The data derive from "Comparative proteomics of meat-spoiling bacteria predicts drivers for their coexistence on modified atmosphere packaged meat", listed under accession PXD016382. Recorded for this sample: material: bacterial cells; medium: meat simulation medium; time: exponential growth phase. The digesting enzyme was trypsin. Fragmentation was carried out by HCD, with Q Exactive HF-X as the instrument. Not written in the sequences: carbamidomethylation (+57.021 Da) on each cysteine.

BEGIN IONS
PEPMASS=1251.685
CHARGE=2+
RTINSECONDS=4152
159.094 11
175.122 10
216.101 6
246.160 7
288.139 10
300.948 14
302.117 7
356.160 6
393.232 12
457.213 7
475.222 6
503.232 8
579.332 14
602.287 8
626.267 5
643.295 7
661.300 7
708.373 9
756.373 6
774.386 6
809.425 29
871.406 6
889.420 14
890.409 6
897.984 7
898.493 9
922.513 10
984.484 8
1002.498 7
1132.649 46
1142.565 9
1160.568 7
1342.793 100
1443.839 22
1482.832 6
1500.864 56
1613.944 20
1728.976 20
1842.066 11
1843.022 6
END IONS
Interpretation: WTSQSALDLGTPLPLITESVFAR
Est. probability: 98%
Modifications: none; Chemical formula: C114H180N28O35; Monoisotopic mass: 2501.3166 Da; Backbone bonds with an ion: 16 of 22; Measured neutral mass: 2501.355 Da
Fragment annotation:
ion	m/z
immonium W	159.094
y1	175.122
SQ internal	216.101
y2	246.160
b2	288.139
y3	393.232
b4	503.232
y5	579.332
b6-H2O	643.295
b6	661.300
y6	708.373
b7-H2O	756.373
b7	774.386
y7	809.425
b8-H2O	871.406
b8	889.420
y8	922.513
b9-H2O	984.484
b9	1002.498
y10	1132.649
b11-H2O	1142.565
b11	1160.568
y12	1342.793
y13	1443.839
y14-H2O	1482.832
y14	1500.864
y15	1613.944
y16	1728.976
y17	1842.066